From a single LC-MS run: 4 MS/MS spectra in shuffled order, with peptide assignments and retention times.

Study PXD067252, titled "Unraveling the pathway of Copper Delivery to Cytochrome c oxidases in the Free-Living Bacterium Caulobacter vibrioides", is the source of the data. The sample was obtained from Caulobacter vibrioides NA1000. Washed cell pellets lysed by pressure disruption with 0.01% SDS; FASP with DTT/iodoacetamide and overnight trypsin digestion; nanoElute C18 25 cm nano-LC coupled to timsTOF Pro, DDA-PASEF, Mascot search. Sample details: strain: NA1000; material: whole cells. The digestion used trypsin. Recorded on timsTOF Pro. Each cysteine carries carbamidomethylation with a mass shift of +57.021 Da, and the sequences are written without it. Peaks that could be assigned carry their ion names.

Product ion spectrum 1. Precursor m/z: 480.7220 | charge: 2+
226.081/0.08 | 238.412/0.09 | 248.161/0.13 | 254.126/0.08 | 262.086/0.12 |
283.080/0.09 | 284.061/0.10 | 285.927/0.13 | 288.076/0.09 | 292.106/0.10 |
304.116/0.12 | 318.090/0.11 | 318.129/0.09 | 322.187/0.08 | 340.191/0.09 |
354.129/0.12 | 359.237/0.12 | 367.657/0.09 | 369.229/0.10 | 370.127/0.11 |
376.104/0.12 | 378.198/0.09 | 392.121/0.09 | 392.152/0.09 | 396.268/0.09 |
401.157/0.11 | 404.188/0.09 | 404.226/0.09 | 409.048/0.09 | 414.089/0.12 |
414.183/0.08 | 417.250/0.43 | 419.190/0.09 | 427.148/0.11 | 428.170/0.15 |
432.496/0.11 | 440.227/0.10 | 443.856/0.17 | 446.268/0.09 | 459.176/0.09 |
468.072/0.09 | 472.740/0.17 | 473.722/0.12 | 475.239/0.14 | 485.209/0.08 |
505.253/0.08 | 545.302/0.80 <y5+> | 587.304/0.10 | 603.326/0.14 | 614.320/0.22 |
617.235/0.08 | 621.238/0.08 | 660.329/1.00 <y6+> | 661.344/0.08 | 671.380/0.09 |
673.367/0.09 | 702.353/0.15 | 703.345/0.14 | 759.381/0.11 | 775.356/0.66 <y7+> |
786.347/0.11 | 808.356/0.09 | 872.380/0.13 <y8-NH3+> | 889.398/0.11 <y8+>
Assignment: ANDN[Deamidated]GAEIR
Confidence: 0.99
Retention time: 13.7 min

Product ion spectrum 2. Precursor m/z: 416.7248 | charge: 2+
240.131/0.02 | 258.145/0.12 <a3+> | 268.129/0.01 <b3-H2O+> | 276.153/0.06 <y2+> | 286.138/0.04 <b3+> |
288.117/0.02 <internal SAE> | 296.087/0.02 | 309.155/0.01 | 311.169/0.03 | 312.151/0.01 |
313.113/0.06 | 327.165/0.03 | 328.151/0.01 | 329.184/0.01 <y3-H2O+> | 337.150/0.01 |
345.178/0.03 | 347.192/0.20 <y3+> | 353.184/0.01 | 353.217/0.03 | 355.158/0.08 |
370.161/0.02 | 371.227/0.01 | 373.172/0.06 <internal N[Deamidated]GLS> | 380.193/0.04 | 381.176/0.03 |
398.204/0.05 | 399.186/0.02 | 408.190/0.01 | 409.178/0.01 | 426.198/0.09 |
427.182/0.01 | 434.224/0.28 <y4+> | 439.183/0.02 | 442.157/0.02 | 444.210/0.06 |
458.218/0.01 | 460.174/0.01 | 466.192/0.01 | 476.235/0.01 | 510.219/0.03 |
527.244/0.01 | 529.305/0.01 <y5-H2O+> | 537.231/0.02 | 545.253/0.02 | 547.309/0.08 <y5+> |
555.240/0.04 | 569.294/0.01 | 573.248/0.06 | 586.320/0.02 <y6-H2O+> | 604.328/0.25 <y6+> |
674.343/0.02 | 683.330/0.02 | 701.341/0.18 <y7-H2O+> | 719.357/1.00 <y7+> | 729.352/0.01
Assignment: LN[Deamidated]GLSAEK
Confidence: 0.99
Retention time: 18.7 min

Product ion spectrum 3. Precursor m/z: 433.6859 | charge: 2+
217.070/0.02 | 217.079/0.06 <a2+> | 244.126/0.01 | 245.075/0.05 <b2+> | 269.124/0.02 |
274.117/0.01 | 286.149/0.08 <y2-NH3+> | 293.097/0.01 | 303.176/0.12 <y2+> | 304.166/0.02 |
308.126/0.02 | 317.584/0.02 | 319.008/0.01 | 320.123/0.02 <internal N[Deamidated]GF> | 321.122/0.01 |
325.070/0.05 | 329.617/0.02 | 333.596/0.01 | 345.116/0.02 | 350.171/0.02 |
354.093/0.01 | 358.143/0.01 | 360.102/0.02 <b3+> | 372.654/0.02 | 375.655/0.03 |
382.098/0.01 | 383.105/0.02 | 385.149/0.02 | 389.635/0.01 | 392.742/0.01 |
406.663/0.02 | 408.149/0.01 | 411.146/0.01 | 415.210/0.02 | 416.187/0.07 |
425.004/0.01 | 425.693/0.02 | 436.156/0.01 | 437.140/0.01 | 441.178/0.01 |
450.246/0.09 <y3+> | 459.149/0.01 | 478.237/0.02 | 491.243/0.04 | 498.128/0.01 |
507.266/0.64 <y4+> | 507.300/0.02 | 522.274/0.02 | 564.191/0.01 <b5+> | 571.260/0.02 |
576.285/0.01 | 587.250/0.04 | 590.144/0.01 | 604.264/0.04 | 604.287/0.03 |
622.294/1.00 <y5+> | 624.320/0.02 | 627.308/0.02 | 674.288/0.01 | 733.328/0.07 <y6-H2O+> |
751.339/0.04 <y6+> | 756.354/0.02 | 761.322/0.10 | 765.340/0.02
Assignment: DEN[Deamidated]GFQR
Confidence: 0.99
Retention time: 15.8 min

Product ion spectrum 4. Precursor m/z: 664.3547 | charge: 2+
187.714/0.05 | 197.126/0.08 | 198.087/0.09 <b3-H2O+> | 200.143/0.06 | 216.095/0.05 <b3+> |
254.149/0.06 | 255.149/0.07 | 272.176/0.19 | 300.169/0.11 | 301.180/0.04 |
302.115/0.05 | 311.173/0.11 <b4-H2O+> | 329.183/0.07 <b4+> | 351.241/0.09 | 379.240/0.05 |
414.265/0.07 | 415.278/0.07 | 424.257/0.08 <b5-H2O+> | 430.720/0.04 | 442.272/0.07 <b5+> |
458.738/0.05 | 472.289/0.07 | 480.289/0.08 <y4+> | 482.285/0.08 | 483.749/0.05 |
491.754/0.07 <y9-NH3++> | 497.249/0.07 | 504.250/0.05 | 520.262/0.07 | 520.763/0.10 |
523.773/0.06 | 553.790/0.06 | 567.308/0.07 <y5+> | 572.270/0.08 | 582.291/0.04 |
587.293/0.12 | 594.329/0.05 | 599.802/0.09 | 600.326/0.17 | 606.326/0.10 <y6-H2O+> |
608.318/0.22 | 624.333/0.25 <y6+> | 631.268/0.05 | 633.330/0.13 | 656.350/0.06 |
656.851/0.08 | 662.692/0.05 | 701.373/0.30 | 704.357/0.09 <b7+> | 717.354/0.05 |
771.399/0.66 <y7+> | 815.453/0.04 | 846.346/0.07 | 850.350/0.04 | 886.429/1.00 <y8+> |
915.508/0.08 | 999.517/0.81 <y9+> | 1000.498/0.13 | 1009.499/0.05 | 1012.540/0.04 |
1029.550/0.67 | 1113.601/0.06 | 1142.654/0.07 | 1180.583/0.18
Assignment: GGTLLN[Deamidated]FGSYGLK
Confidence: 0.90
Retention time: 41.7 min